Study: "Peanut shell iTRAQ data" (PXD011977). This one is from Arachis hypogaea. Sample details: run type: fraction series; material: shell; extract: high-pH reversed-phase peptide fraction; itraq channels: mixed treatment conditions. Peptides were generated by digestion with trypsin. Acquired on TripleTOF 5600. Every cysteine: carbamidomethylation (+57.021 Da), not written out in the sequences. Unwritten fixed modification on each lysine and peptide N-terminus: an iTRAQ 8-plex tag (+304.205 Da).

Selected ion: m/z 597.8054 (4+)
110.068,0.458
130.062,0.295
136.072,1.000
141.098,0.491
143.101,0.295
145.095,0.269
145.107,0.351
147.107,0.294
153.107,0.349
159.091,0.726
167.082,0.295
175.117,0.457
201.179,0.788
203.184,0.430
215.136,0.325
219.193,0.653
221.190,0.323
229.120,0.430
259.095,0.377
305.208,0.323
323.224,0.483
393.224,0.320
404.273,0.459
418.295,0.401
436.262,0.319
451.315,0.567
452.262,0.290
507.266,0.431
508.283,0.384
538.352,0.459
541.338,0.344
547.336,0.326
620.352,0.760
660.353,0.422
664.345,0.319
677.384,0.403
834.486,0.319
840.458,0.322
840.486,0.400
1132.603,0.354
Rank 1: VHLGEYEWETYGQVFAR
Match confidence: almost certain
Mods: only the fixed ones; Precursor error: +3.0 ppm; Matched intensity: 27%; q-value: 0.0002
Fragment assignments: 620.352: y_5, 159.091: W immonium, 404.273: b_1, 175.117: y_1, 660.353: y_6-NH3, 677.384: y_6, 840.486: b_5, 1132.603: b_7, 541.338: b_2, 393.224: y_3